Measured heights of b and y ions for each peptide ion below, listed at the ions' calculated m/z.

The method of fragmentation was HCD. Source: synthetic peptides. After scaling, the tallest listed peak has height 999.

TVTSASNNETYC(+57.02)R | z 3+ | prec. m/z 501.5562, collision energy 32
175.119 298 y1+
201.123 999 b2+
335.150 471 y2+
498.213 479 y3+
599.261 486 y4+
728.303 256 y5+
842.346 187 y6+
1043.421 214 y8+

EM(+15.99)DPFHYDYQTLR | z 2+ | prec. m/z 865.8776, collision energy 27
175.119 80 y1+
277.085 17 b2+
288.203 23 y2+
389.251 42 y3+
392.112 53 b3+
517.309 40 y4+
548.265 197 y8++
621.799 40 y9++
636.233 16 b5+
670.325 999 y10++
680.373 258 y5+
727.839 195 y11++
773.292 84 b6+
795.400 183 y6+
801.356 95 y12++
936.356 40 b7+
958.463 388 y7+
1051.383 84 b8+
1095.522 252 y8+
1242.590 47 y9+
1339.643 163 y10+
1342.505 22 b10+
1454.670 42 y11+
1556.636 18 b12+

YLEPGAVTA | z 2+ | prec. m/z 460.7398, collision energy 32
191.103 999 y2+
277.155 213 b2+
406.197 112 b3+
515.282 46 y6+
560.271 50 b5+
631.309 286 b6+
730.377 136 b7+

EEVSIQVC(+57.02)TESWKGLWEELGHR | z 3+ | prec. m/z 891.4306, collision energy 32
175.119 337 y1+
259.092 999 b2+
358.161 214 b3+
369.199 218 y3+
445.193 146 b4+
482.283 242 y4+
611.326 261 y5+
612.828 142 y10++
740.369 221 y6+
749.383 192 y12++
813.905 102 y13++
864.429 205 y14++
926.448 458 y7+
944.444 649 y15++
945.435 258 b8+
993.978 607 y16++
1058.007 771 y17++
1096.553 925 y9+
1114.549 306 y18++
1158.066 541 y19++
1207.600 193 y20++
1224.648 312 y10+
1410.728 113 y11+
1497.760 177 y12+